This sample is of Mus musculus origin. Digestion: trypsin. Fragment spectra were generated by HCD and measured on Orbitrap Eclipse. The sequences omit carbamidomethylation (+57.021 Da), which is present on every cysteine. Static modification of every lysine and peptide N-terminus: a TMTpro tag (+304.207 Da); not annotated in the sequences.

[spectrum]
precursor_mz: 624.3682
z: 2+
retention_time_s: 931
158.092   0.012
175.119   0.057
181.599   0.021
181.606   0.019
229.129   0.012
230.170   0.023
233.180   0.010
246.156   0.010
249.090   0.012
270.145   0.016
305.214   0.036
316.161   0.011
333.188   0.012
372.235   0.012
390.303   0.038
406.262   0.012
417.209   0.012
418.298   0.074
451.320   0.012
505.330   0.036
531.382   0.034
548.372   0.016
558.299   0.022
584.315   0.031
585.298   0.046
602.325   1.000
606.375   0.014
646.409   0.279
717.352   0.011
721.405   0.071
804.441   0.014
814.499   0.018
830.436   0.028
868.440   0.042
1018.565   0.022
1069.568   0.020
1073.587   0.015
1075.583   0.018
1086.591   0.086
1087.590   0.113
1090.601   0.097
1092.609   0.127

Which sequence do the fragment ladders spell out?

Precursor record: m/z 624.3682 | charge 2+ | neutral mass 1246.722 Da.

We read the y series from the C-terminus, starting from water plus a proton (19.018):
y1 175.119: +156.101 = R
y2 246.156: +71.037 = A
y3 333.188: +87.032 = S
y? 602.325: +269.137 = residues left unassigned
y? 717.352: +115.027 = D
y? 830.436: +113.084 = L/I
Subtracting the last y ion from MH+: 417.29 = L/I with the terminal +304.21

b ions: N-terminus first, starting mass one proton (1.007):
b1 418.298: +417.291 = L/I with the terminal +304.21
b2 531.382: +113.084 = L/I
b3 646.409: +115.027 = D
b5 814.499: +168.090 = possibly A + P (order not shown)

Across the two ladders, b 814.499 to the complement of y 333.188: 101.05 = T

Partial sequence: LLD<gap 168.090>TSAR. L = Leu or Ile.

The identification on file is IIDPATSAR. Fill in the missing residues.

- PA: calculated 168.090, observed 168.090
The whole peptide comes to 1246.721 Da, against 1246.722 measured.

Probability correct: 99%
Peaks accounted for:
y1 175.12
y2 246.16
y3 333.19
y6 602.33
y7 717.35
y8 830.44
b1 418.30
b2 531.38
b3 646.41
b5 814.50
y1-NH3 158.09
y2-NH3 229.13
y3-NH3 316.16
y4-NH3 417.21
y6-H2O 584.32
y6-NH3 585.30
a1 390.30
internal PAT 270.15
cleaved tag 305.21